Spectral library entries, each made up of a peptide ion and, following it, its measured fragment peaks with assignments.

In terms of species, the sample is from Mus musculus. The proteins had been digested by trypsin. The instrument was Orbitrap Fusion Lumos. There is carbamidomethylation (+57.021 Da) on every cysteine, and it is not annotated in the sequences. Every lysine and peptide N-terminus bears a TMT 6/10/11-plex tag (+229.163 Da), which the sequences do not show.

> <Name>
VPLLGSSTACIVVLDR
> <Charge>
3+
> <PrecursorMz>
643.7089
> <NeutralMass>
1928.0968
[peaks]
539.3763[100] = b3; 230.1705[68] = tag ion; 175.1192[66] = y1; 601.3678[48] = y5; 329.2392[44] = b1;
874.4825[43] = y7; 652.4604[38] = b4; 248.1812[36]; 709.4821[34] = b5; 120.0810[31];
376.2765[28]; 502.2994[27] = y4; 945.5192[24] = y8; 714.4520[24] = y6; 796.5143[21] = b6;
290.1465[19] = y2; 136.0760[18]; 301.2445[18] = a1; 246.1273[15]; 133.0432[15] = Imm-C(cam);
159.0920[13]; 403.2305[12] = y3; 273.1197[12] = y2-NH3; 487.3086[12]; 355.2452[11];
473.3289[11]; 1046.5667[11] = y9; 158.0926[10] = y1-NH3; 474.7903[10]; 373.1909[9] = int. CIV;
326.7339[9]; 232.0754[9] = int. AC; 624.4644[8] = a4; 865.5379[8] = b7-H2O; 511.3820[8] = a3;
426.2924[8] = b2; 778.5027[8] = b6-H2O; 171.0766[7]; 185.1648[7] = int. IV-CO; 317.2029[7];
657.6766[7]; 178.2940[7]; 386.2040[7] = y3-NH3; 173.1499[6]; 343.2550[6];
710.4103[6]; 465.7854[6]; 345.1589[5] = int. ACI; 1133.6001[5] = y10; 597.3252[5];
183.1495[5] = int. PL-CO; 558.3826[5]; 211.1445[5] = int. PL; 171.1130[5] = int. LG; 407.2347[5];
213.1605[5] = int. IV; 229.1669[5]; 768.5189[5] = a6; 145.0609[5] = int. GS; 883.5516[5] = b7;
171.1498[5]; 475.3464[5]; 240.0981[5]; 176.1602[5]
Confidence in the match: almost certain, 99%

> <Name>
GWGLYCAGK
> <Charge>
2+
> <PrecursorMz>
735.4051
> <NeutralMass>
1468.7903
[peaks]
230.1707[100] = tag ion; 248.1813[46]; 530.2935[32] = b3; 287.1923[31] = b1; 643.3776[27] = b4;
664.3661[22] = y4; 615.3825[20] = a4; 433.2979[20] = y2; 376.2765[19] = y1; 445.2768[19] = a2;
827.4295[19] = y5; 1312.6729[15]; 504.3355[15] = y3; 966.4710[13] = b6; 806.4408[12] = b5;
1314.6807[12]; 997.5347[11] = y7; 1311.6718[11]; 473.2719[10] = b2; 136.0760[10] = Imm-Y;
188.1600[10]; 938.4763[9] = a6; 259.1973[9] = a1; 778.4458[8] = a5; 120.0811[7];
186.1533[6]; 159.0920[6] = Imm-W; 315.2601[5]; 173.1500[5]; 459.3137[4];
1037.5083[4] = b7; 1240.6331[4]; 1112.5392[4]; 176.1600[4]; 1183.6140[4] = y8;
1009.5123[4] = a7; 343.2550[4]; 175.1194[3]; 875.4625[3]; 940.5129[3] = y6;
245.1290[3]; 229.1673[3]; 175.1567[3]; 244.1085[3] = int. WG; 275.1721[3];
502.2989[3] = a3; 408.1926[2]; 1094.5295[2] = b8; 301.1305[2]; 133.0432[2] = Imm-C(cam);
377.2402[2]; 357.1932[2] = int. WGL; 750.4389[2]; 268.1658[2]; 273.2127[2];
601.3367[2]; 562.3561[2]; 358.2298[2]; 349.2448[2]; 287.2042[2];
726.4008[2] = precursor-H2O²⁺; 365.2392[2]; 158.1365[2]; 301.2444[2]
Confidence in the match: almost certain, 99%